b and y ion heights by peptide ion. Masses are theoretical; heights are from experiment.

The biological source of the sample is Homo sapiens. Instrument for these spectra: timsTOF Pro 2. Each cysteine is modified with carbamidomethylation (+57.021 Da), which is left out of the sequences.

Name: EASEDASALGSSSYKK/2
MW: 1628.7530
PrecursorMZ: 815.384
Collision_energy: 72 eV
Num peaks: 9
525.303 100 y4
612.335 30 y5
699.367 94 y6
756.389 70 y7
940.510 53 y9
1027.542 89 y10
1098.579 29 y11
1213.606 13 y12
1429.681 80 y14

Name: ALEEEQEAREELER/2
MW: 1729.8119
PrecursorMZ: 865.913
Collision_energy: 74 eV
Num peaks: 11
304.162 86 y2
314.171 100 b3
417.246 96 y3
443.214 12 b4
546.288 65 y4
572.256 35 b5
675.331 65 y5
900.395 64 b8
1031.512 74 y8
1314.581 77 b11
1556.708 28 b13

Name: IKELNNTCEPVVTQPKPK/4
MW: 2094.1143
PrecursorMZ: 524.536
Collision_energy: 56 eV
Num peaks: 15
242.186 41 b2
244.166 71 y2
371.229 85 b3
372.261 50 y3
469.313 100 y4
484.313 44 b4
597.372 46 y5
598.356 86 b5
698.420 67 y6
712.399 37 b6
797.488 46 y7
813.446 37 b7
896.556 7 y8
973.477 9 b8
993.609 54 y9

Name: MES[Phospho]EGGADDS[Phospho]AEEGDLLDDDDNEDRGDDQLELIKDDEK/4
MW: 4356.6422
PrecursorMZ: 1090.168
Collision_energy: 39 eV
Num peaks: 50
147.113 46 y1
261.090 37 b2
276.155 38 y2
391.182 31 y3
428.089 27 b3
430.740 32 y7++
506.209 52 y4
557.131 66 b4
614.153 15 b5
634.304 87 y5
671.174 39 b6
673.346 54 y11++
742.211 20 b7
747.388 76 y6
837.421 47 y14++
857.238 42 b8
860.472 67 y7
894.934 25 y15++
959.455 34 y16++
972.265 25 b9
989.515 61 y8
1016.477 42 y17++
1073.990 40 y18++
1102.599 30 y9
1131.504 44 y19++
1139.264 34 b10
1189.017 26 y20++
1210.301 45 b11
1230.658 27 y10
1246.531 100 y21++
1303.073 62 y22++
1339.343 13 b12
1345.685 15 y11
1359.615 17 y23++
1417.128 51 y24++
1445.639 40 y25++
1449.476 6 b26++
1460.712 38 y12
1468.386 34 b13
1510.160 62 y26++
1517.733 12 y13
1525.407 17 b14
1574.682 31 y27++
1610.200 40 y28++
1628.532 48 b29++
1640.434 40 b15
1673.834 25 y14
1751.213 43 y30++
1788.861 15 y15
1917.904 17 y16

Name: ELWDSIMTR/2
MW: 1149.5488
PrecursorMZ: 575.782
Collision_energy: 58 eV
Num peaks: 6
175.119 88 y1
407.207 77 y3
520.291 29 y4
607.323 82 y5
722.350 100 y6
908.429 64 y7

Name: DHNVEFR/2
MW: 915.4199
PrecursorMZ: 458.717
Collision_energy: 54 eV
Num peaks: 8
175.119 32 y1
253.093 45 b2
322.187 35 y2
367.136 26 b3
451.230 22 y3
466.204 31 b4
550.298 68 y4
664.341 100 y5

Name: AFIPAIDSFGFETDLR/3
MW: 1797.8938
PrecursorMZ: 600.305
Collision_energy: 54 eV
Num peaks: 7
219.113 100 b2
288.203 82 y2
504.278 65 y4
780.389 11 y6
837.410 48 y7
984.479 57 y8
1186.537 57 y10

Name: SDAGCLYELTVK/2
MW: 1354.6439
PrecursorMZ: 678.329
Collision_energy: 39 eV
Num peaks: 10
147.113 100 y1
203.066 93 b2
246.181 13 y2
274.103 6 b3
331.125 6 b4
347.229 7 y3
460.313 8 y4
589.356 4 y5
752.419 6 y6
1082.555 1 y9

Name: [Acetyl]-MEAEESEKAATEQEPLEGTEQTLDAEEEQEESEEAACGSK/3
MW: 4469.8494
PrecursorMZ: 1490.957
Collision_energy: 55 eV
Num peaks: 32
147.113 68 y1
374.138 36 b3
451.197 40 y4
503.181 40 b4
522.234 27 y5
593.271 29 y6
632.223 45 b5
719.255 40 b6
722.314 100 y7
851.356 42 y8
851.859 46 b15++
938.388 43 y9
1047.430 16 b9
1067.431 32 y10
1116.478 18 b20++
1118.467 7 b10
1120.461 42 y20++
1196.474 27 y11
1219.515 14 b11
1324.532 15 y12
1348.557 21 b12
1385.080 40 y25++
1453.575 63 y13
1476.616 17 b13
1582.617 33 y14
1605.658 7 b14
1711.660 29 y15
1712.721 32 y31++
1782.697 7 y16
1815.795 31 b16
1897.724 35 y17
1944.838 46 b17

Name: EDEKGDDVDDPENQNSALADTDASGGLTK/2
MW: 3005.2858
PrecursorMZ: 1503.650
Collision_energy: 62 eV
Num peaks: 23
361.245 41 y3
374.119 52 b3
475.287 29 y5
559.236 77 b5
562.320 42 y6
633.357 64 y7
674.263 100 b6
748.384 79 y8
789.290 67 b7
849.431 94 y9
888.358 71 b8
964.458 68 y10
1035.495 53 y11
1118.412 64 b10
1148.579 68 y12
1219.616 14 y13
1306.649 20 y14
1344.507 36 b12
1420.691 29 y15
1662.793 56 y17
1700.652 14 b15
1858.721 58 b17
1888.888 29 y19

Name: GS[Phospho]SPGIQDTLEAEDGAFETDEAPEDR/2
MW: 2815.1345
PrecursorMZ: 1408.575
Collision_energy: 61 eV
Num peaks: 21
175.119 100 y1
290.146 27 y2
466.133 48 b5
516.241 87 y4
579.217 66 b6
587.278 67 y5
716.321 56 y6
822.303 24 b8
831.348 66 y7
932.396 68 y8
1061.438 47 y9
1208.507 19 y10
1279.544 42 y11
1336.565 24 y12
1451.592 42 y13
1580.635 19 y14
1608.642 28 b16
1651.672 43 y15
1780.714 40 y16
1893.798 72 y17
1994.846 11 y18

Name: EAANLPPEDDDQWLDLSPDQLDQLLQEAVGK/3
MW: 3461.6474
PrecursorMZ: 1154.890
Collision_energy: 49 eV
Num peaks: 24
147.113 100 y1
204.134 22 y2
374.240 65 y4
499.251 83 b5
503.282 20 y5
596.304 54 b6
631.341 49 y6
744.425 55 y7
777.412 49 y14++
857.509 19 y8
937.426 31 b9
985.568 26 y9
1084.565 11 y19++
1100.595 23 y10
1213.679 36 y11
1295.539 30 b12
1456.764 10 y13
1481.618 22 b13
1553.817 51 y14
1640.849 22 y15
1709.729 57 b15
1753.933 51 y16
1868.960 14 y17
1982.044 28 y18

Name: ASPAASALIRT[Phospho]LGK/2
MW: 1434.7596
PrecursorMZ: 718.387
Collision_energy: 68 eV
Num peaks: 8
256.129 100 b3
327.166 58 b4
398.203 20 b5
485.235 26 b6
951.539 27 y8
1038.571 27 y9
1109.608 97 y10
1180.645 53 y11